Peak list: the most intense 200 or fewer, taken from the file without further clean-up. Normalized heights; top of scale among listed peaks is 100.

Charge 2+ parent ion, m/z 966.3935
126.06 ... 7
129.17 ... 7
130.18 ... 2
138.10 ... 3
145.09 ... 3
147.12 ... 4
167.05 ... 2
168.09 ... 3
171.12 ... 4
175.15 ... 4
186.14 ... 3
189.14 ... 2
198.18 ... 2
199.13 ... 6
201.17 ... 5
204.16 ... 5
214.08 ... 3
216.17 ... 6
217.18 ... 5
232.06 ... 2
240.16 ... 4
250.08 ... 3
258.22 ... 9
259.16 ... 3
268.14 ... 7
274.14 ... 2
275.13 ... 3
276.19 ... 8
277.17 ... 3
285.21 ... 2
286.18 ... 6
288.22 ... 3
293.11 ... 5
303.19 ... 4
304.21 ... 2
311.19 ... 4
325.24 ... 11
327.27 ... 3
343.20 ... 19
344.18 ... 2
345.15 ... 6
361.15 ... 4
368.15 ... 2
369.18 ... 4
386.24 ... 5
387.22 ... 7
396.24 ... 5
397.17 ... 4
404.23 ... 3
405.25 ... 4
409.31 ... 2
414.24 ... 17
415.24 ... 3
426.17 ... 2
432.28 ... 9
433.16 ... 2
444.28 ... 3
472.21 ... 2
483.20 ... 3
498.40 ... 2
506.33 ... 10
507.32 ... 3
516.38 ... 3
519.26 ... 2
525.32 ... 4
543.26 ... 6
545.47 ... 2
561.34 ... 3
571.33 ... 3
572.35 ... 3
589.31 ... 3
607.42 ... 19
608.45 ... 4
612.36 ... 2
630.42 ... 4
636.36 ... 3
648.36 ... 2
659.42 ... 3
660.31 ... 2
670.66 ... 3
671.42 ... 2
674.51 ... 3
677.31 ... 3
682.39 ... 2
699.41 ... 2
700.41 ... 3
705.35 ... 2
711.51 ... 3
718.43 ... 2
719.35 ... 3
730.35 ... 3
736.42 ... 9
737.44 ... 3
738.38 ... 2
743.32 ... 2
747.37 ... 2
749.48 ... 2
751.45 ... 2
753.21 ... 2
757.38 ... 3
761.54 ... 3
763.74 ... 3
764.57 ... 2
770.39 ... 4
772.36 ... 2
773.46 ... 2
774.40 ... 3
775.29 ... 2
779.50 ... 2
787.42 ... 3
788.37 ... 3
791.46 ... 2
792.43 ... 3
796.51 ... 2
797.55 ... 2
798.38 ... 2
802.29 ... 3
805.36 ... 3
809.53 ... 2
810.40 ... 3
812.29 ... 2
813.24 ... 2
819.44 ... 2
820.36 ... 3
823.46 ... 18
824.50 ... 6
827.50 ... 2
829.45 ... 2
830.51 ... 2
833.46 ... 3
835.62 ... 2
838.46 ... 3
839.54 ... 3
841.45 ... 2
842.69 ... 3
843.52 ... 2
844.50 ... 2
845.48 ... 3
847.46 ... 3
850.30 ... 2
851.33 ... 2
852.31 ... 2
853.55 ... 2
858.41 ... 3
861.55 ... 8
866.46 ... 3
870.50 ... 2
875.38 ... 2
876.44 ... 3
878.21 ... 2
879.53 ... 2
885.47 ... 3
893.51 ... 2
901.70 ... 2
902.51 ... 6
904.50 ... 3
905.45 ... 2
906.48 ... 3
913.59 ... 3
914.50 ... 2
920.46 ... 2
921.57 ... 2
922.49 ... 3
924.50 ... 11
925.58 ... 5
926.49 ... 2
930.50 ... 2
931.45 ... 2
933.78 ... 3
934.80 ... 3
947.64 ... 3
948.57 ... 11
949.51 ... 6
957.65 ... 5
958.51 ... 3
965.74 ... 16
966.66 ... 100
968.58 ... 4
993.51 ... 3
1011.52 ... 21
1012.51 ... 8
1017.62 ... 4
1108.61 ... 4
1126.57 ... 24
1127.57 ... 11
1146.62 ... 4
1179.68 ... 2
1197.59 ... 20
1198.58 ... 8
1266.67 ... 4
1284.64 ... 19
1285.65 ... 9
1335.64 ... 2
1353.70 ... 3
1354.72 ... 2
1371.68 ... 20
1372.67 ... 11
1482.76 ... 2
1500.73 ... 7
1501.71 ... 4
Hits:
- ESSGAESSADSTSETTEEK	near certain
Modified residues: none; Calculated monoisotopic mass: 1930.7763 Da; Precursor error: -2.0 ppm; Share of listed intensity explained: 39%; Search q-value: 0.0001; Source protein: Stress-70 protein, mitochondrial (A0A913WPM3); Protein positions: 666-684; Taxon: Exaiptasia diaphana; Observed mass: 1930.772 Da; Order taken from the database: E1-S2
Assigned peaks:
- 129.17: y1-H2O
- 147.12: y1
- 189.14: a2
- 199.13: b2-H2O
- 217.18: b2
- 258.22: y2-H2O
- 286.18: b3-H2O
- 304.21: b3
- 343.20: b4-H2O
- 361.15: b4
- 404.23: a5
- 405.25: y3
- 414.24: b5-H2O
- 415.24: b5-H2O M+1
- 432.28: b5
- 433.16: b5 M+1
- 506.33: y4
- 507.32: y4 M+1
- 543.26: b6-H2O
- 561.34: b6
- 607.42: y5
- 608.45: y5 M+1
- 648.36: b7
- 719.35: y6-NH3
- 736.42: y6
- 737.44: y6 M+1
- 788.37: b9-H2O
- 823.46: y7
- 824.50: y7 M+1
- 906.48: y8-H2O
- 924.50: y8
- 925.58: y8 M+1
- 957.65: precursor-H2O++
- 1011.52: y9
- 1012.51: y9 M+1
- 1126.57: y10
- 1127.57: y10 M+1
- 1197.59: y11
- 1198.58: y11 M+1
- 1284.64: y12
- 1285.65: y12 M+1
- 1371.68: y13
- 1372.67: y13 M+1
- 1500.73: y14
- 1501.71: y14 M+1

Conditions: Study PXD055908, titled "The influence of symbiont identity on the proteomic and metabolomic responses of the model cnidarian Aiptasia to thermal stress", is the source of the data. Origin (species): Exaiptasia diaphana. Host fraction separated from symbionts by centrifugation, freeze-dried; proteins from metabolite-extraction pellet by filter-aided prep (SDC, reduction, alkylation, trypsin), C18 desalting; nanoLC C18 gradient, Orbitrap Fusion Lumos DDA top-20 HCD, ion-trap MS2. Recorded for this sample: material: host tissue fraction (symbionts removed). The peptides come from proteins digested with trypsin. The spectra come from Orbitrap Fusion Lumos, and fragmentation was by HCD. Fragments were measured at unit resolution, so match them within 0.5 m/z.